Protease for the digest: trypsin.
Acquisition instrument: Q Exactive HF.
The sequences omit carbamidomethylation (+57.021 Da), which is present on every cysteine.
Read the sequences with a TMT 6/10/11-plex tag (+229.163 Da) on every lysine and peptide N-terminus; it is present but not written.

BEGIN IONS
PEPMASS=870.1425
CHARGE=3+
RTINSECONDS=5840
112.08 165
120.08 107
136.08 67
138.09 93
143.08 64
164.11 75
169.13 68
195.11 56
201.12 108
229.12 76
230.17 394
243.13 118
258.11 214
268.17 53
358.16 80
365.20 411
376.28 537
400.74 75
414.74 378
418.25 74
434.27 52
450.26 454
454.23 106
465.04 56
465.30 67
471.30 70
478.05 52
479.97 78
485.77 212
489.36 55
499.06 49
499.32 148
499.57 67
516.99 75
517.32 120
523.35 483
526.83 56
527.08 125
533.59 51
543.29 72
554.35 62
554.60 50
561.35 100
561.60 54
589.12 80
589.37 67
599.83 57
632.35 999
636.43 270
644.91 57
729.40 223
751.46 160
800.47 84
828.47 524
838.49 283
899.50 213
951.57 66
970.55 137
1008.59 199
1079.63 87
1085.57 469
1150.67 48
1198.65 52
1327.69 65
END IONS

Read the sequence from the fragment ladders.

The neutral mass is 2607.406 Da for the 3+ precursor at m/z 870.1425.

y ions read from the C-terminal end; the starting point is water plus a proton (19.018):
y1 376.28: +357.26 = K(+229.16)
y2 523.35: +147.07 = F
y3 636.43: +113.08 = L/I
y4 751.46: +115.03 = D
y5 838.49: +87.03 = S
y6 951.57: +113.08 = L/I
y7 1008.59: +57.02 = G
y8 1079.63: +71.04 = A
y9 1150.67: +71.04 = A
Interval from the last y ion to the full peptide (MH+): 1457.74 = an open gap

Beginning at a proton (1.007), read the b ions from the N-terminus:
b2 418.25: +417.24 = a gap that could be G + M, or S + T, after taking off the terminal +229.16
b3 517.32: +99.07 = V
b4 632.35: +115.03 = D
b5 729.40: +97.05 = P
b6 828.47: +99.07 = V
b7 899.50: +71.03 = A
b8 970.55: +71.05 = A
b9 1085.57: +115.02 = D
b10 1198.65: +113.08 = L/I
b11 1327.69: +129.04 = E

Between the cleavages of b 1327.69 and y 1150.67, by the precursor mass: 131.06 = M

Partial sequence: [417.24]VDPVAADLEMAAGLSDLFK. L is written for L/I.

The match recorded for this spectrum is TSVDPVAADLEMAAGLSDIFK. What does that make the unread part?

417.24 Da is [+229.1629]-TS, whose residues add up to 417.243.
The peptide's calculated mass is 2607.387 Da.

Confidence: 0.99
Annotation:
376.28: y1
523.35: y2
636.43: y3
751.46: y4
838.49: y5
951.57: y6
1008.59: y7
1079.63: y8
1150.67: y9
418.25: b2
517.32: b3
632.35: b4
729.40: b5
828.47: b6
899.50: b7
970.55: b8
1085.57: b9
1198.65: b10
1327.69: b11
800.47: a6
143.08: AA internal
201.12: LS internal
229.12: DL internal
243.13: LE internal
258.11: AAD internal
268.17: PVA internal
358.16: DLE internal
454.23: PVAAD internal
120.08: immonium F
230.17: intact tag